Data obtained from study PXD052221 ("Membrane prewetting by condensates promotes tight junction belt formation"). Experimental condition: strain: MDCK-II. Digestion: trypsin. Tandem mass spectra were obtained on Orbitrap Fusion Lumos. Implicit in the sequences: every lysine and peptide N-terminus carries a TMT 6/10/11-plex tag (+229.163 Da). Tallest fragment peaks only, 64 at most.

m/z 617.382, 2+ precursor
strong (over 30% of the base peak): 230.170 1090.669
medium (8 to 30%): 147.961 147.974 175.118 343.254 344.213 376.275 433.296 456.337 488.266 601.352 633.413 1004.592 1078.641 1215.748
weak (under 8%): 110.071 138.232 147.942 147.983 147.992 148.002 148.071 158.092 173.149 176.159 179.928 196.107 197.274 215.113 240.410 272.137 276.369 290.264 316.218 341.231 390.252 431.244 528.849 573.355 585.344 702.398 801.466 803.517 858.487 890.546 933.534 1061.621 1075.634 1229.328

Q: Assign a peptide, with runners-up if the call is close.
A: NSGITVGK
Confidence in the match: 99%

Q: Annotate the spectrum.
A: {"230.170": "whole tag", "316.218": "a(1)", "344.213": "b(1)", "376.275": "y(1)", "431.244": "b(2)", "433.296": "y(2)", "488.266": "b(3)", "573.355": "a(4)", "601.352": "b(4)", "633.413": "y(4)", "702.398": "b(5)", "801.466": "b(6)", "803.517": "y(6)", "858.487": "b(7)", "890.546": "y(7)"}